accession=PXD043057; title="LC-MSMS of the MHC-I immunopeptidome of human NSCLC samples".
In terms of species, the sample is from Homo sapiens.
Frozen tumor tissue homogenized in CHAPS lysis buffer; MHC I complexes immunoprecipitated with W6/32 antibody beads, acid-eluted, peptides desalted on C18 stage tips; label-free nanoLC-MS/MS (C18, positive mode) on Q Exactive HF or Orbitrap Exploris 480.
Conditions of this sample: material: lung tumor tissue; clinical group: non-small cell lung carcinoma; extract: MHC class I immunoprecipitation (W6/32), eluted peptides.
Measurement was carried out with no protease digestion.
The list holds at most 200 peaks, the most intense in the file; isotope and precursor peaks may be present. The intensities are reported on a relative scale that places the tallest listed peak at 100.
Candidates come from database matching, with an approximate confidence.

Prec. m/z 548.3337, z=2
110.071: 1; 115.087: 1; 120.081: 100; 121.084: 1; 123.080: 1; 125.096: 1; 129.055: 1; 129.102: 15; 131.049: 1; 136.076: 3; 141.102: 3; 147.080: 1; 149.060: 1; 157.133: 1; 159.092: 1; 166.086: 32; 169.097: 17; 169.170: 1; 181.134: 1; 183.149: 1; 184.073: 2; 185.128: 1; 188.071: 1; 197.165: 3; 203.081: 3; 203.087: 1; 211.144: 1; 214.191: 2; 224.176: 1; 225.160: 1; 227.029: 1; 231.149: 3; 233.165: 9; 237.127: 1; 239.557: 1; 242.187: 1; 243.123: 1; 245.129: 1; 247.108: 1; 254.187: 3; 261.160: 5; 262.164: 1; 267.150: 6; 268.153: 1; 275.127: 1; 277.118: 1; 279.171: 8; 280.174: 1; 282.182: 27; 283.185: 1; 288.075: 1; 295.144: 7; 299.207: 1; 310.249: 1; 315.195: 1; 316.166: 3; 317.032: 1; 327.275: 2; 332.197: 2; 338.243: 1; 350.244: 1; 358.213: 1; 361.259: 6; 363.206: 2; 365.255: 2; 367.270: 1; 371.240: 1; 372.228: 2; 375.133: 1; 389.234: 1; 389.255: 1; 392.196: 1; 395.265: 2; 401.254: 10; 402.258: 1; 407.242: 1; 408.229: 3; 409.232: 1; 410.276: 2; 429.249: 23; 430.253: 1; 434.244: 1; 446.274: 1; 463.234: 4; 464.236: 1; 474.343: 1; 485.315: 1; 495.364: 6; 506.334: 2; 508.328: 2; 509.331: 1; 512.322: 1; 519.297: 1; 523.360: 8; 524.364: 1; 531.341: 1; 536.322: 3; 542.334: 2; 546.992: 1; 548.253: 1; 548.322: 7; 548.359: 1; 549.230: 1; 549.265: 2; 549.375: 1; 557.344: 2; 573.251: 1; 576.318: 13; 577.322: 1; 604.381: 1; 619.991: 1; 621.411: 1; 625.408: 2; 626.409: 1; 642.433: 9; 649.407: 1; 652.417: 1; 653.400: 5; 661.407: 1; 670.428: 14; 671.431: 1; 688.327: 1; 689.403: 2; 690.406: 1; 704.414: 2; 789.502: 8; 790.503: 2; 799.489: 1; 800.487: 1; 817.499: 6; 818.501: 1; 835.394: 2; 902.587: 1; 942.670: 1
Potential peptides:
  KLPALFFLF	low
  KLPAIFFLF	low
Observed mass: 1094.653 Da
Fragment annotation for the first candidate:
y1 166.086
y2 279.171
b2 242.187
b4 410.276
b5 523.360
b6 670.428
b7 817.499
y2-H2O 261.160
y3-H2O 408.229
b2-H2O 224.176
b2-NH3 225.160
b5-NH3 506.334
b6-H2O 652.417
b6-NH3 653.400
b7-H2O 799.489
a2 214.191
a5 495.364
a6 642.433
a7 789.502
int(PA-CO) 141.102
int(AL-CO) 157.133
int(PA) 169.097
int(LP-CO) 183.149
int(AL) 185.128
int(LP) 211.144
int(FF-CO) 267.150
int(LPA) 282.182
int(FF) 295.144
int(ALF) 332.197
int(LPAL) 395.265
int(PALF) 429.249
int(PALFF) 576.318
int(PALFFL) 689.403
immonium F 120.081
immonium F 13C 121.084
y2-H2O 13C 262.164
int(FF-CO) 13C 268.153
y2 13C 280.174
int(LPA) 13C 283.185
y3-H2O 13C 409.232
int(PALF) 13C 430.253
b5 13C 524.364
int(PALFF) 13C 577.322
b6 13C 671.431
int(PALFFL) 13C 690.406
a7 13C 790.503
b7-H2O 13C 800.487
b7 13C 818.501